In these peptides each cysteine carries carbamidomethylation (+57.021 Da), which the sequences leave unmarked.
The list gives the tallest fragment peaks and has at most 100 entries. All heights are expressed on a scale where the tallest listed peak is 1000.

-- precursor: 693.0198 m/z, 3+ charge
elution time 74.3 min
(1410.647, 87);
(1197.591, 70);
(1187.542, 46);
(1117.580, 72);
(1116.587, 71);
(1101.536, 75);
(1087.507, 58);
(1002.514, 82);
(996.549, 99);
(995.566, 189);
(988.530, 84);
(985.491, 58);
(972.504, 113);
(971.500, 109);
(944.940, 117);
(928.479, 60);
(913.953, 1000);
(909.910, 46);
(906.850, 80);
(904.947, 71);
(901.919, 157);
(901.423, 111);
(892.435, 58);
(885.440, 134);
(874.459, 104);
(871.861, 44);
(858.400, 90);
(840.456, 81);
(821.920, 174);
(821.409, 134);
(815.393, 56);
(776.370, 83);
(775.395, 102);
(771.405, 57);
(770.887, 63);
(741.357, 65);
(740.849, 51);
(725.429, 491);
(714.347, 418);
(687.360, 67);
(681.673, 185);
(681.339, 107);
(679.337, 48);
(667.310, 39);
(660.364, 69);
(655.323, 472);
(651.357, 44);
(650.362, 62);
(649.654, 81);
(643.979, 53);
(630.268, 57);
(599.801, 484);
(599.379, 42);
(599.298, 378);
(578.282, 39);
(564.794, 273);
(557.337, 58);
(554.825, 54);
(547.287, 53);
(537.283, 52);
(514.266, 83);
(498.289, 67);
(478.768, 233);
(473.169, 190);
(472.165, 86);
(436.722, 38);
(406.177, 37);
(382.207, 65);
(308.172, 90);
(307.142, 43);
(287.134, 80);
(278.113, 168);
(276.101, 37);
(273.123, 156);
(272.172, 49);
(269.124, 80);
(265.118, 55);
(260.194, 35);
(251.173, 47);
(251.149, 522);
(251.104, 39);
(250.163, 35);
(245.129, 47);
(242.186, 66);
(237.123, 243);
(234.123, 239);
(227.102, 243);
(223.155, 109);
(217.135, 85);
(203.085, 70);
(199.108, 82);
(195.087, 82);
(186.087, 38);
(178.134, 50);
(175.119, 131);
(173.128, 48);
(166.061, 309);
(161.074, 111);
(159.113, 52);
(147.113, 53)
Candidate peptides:
  IHGQTIPSDGDIFTYTRR (prob. 90%)
Monoisotopic mass: 2076.0389 Da | Precursor error: -0.6 ppm | Share of listed intensity explained: 34% | Cleavages seen: 9 of 17 | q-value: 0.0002 | Protein match: Aldehyde dehydrogenase 1A1 (Aldh1a1, P24549) | Protein positions: 140-157 | Neutral mass: 2076.038 Da | Order not shown by the fragments: P7-D9, G10-D11, I12-R17
Labelled peaks:
175.119: y1
223.155: a2
251.149: b2
269.124: internal GQT-H2O
287.134: internal GQT
308.172: b3
472.165: internal PSDGD
478.768: y7++
537.283: b5
564.794: y9++
650.362: b6
655.323: y17+++
714.347: y12++
770.887: y13++
821.409: y14++
885.440: y15++
904.947: y16-H2O++
913.953: y16++
1410.647: y12-NH3
Another precursor seems to contribute: SVPEMDPAATIPR (2+), giving y2 272.172, y5 557.337, y7 725.429, y8 840.456, y9 971.500, y11 1197.591

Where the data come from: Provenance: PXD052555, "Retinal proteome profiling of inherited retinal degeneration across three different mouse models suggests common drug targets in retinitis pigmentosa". The sample analysed here came from Mus musculus. Sample conditions: material: retina; genotype: Pde6b rd10 homozygous; health: retinitis pigmentosa model; time: postnatal day 38; setting: dark rearing to postnatal day 28, then cyclic light rearing for 9 days; sex: male. The proteins underwent trypsin digestion. Run on Q Exactive, fragmented with HCD.